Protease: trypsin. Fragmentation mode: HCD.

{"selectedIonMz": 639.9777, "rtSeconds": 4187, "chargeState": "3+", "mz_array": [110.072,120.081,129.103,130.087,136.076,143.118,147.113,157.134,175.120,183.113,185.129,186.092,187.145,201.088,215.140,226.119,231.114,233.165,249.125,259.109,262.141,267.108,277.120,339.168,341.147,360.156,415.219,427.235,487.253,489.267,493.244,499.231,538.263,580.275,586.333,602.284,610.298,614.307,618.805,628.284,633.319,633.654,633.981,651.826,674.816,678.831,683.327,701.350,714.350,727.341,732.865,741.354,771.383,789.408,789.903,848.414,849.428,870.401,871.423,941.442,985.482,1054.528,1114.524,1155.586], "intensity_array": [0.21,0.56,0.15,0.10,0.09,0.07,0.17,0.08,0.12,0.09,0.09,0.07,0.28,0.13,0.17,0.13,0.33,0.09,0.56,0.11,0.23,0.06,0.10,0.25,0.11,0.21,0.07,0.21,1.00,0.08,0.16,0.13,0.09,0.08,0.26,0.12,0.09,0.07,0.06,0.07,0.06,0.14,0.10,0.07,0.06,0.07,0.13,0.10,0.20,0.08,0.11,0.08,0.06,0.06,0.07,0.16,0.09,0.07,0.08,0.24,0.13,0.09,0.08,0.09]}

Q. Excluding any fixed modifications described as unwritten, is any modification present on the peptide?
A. Modifications to report: none.

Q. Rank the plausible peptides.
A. EFTLAEIEHFVDPQDK (0.99)

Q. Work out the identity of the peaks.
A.
mz,ion
110.072,Imm-H
120.081,Imm-F
129.103,y1-H2O
130.087,y1-NH3
147.113,y1
157.134,internal LA-CO
185.129,internal LA
187.145,internal TL-CO
201.088,internal AE
215.140,internal TL
226.119,internal PQ
249.125,a2
259.109,b2-H2O
262.141,y2
267.108,internal EH
277.120,b2
341.147,internal DPQ
360.156,b3-H2O
415.219,internal TLAE
487.253,y4
493.244,y8^2+
499.231,internal HFVD
602.284,y5
614.307,y10^2+
633.981,parent-H2O^3+
678.831,y11^2+
701.350,y6
714.350,y12^2+
848.414,y7
985.482,y8
1114.524,y9

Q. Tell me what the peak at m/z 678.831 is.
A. The identity of the m/z 678.831 peak is y11^2+: the last 11 residues (EIEHFVDPQDK), charge 2+.

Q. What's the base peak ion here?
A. The ion y4 gives the peak at m/z 487.253; it corresponds to the last 4 residues (PQDK), charge 1+.

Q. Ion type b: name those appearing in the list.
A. b2.